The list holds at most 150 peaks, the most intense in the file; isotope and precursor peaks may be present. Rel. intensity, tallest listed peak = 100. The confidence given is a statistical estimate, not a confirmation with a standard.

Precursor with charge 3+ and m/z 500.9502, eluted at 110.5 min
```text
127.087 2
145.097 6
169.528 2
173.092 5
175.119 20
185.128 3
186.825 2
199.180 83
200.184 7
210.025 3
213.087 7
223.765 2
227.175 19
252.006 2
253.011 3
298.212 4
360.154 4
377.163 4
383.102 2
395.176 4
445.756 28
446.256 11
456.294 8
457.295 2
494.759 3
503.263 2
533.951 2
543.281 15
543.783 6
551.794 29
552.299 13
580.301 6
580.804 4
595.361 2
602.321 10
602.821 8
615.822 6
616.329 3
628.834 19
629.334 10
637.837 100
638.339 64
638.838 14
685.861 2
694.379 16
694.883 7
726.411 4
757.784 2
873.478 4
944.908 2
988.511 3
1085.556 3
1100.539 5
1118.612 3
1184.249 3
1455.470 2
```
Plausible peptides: {"LIATPDFMRPLAR": "secure, 99%"}
Modified residues: none
Calculated monoisotopic mass: 1499.8283 Da
Matched intensity: 89%
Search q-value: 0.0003
Species: Chlamydomonas reinhardtii
Observed mass: 1499.829 Da
Annotated peaks: 145.097 = AT-CO internal; 173.092 = AT internal; 175.119 = y1; 185.128 = IA internal; 199.180 = a2; 200.184 = a2 13C; 213.087 = PD internal; 227.175 = b2; 298.212 = b3; 360.154 = PDF internal; 445.756 = y7++; 446.256 = y7++ 13C; 456.294 = y4; 457.295 = y4 13C; 494.759 = y8-NH3++; 543.281 = y9-NH3++; 543.783 = y9-NH3++ 13C; 551.794 = y9++; 552.299 = y9++ 13C; 595.361 = y5-NH3; 602.321 = y10++; 602.821 = y10++ 13C; 628.834 = y11-H2O++; 629.334 = y11-H2O++ 13C; 637.837 = y11++; 638.339 = y11++ 13C; 638.838 = y11++ 13C2; 685.861 = y12-NH3++; 694.379 = y12++; 694.883 = y12++ 13C; 726.411 = y6-NH3; 873.478 = y7-NH3; 988.511 = y8-NH3; 1085.556 = y9-NH3

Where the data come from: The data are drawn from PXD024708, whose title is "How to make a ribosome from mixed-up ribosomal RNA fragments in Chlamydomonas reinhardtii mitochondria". The sample was sourced from Chlamydomonas reinhardtii. Proteins were digested with trypsin. Recorded on Q Exactive.